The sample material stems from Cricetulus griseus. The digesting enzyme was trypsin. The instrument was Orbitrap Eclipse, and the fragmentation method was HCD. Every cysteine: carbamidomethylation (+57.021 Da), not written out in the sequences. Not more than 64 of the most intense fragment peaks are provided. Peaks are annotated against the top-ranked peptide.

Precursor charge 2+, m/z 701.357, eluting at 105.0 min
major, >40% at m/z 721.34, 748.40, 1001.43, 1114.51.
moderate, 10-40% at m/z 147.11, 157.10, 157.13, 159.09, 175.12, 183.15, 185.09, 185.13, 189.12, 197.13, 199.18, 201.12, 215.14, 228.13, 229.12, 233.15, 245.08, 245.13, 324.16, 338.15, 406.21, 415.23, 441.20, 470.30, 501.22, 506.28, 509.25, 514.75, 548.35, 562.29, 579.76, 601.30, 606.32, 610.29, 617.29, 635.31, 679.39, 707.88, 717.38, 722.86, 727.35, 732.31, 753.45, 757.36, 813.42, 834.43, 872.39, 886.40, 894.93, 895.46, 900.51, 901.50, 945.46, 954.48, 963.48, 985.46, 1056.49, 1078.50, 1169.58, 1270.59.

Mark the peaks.
y2 at 189.12, b9^2+ at 501.22, b5 at 509.25, b6 at 610.29, b7 at 757.36, b8 at 872.39, b9 at 1001.43, b10 at 1114.51, b12 at 1270.59

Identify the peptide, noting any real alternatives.
HSGNITFDEIVGI
Est. probability: 90%
Could also be: none close